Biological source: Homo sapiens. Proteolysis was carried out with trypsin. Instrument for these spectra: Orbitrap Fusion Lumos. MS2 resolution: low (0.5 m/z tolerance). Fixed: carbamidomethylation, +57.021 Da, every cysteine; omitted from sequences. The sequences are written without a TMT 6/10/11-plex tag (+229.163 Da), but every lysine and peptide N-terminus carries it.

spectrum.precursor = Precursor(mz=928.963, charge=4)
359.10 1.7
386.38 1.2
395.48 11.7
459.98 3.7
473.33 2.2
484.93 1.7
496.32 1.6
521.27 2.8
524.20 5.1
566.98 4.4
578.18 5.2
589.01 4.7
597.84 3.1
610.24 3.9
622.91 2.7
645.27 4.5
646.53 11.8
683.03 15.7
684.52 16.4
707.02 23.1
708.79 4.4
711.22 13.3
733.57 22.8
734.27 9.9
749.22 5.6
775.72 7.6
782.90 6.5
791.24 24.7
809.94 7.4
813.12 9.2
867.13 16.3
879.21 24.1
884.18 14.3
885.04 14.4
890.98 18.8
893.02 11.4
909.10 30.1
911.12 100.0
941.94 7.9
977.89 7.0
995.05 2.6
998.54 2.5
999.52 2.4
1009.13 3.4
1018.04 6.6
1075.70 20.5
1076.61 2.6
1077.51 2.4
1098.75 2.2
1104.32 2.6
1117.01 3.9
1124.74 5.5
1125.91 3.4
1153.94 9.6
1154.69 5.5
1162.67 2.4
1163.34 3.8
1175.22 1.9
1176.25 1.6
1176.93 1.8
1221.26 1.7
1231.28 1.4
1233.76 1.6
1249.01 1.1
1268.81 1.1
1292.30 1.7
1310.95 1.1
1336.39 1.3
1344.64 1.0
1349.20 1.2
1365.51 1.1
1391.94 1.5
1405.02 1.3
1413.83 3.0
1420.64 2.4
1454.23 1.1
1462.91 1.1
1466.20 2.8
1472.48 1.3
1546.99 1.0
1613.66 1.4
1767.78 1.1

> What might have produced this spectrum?
SKDEEEDEES[Phospho]DDADDTPILKPVSLLR [99%]

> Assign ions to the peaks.
y12++ 791.24, y11++ 733.57, b15-H3PO4++ 1075.70, y6 684.52, y10++ 683.03, y14++ 884.18, b8++ 711.22, b7++ or a2 646.53, b3++ 395.48, b10-H3PO4++ 809.94, b14-H3PO4++ 1018.04, b15++ 1124.74, y8 1154.69, y8++ 578.18, b5++ 524.20, b6++ 589.01, b4++ 459.98, y23-H3PO4++ 1413.83, y7++ 521.27, y19-H3PO4++ 1162.67, b8 1420.64

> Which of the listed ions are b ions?
b3, b4, b5, b6, b8 and b15.

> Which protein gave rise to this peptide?
Histone acetyltransferase KAT6A (KAT6A, Q92794), residues 1104 to 1129.

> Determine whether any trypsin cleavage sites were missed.
Total missed: 1 (after K2).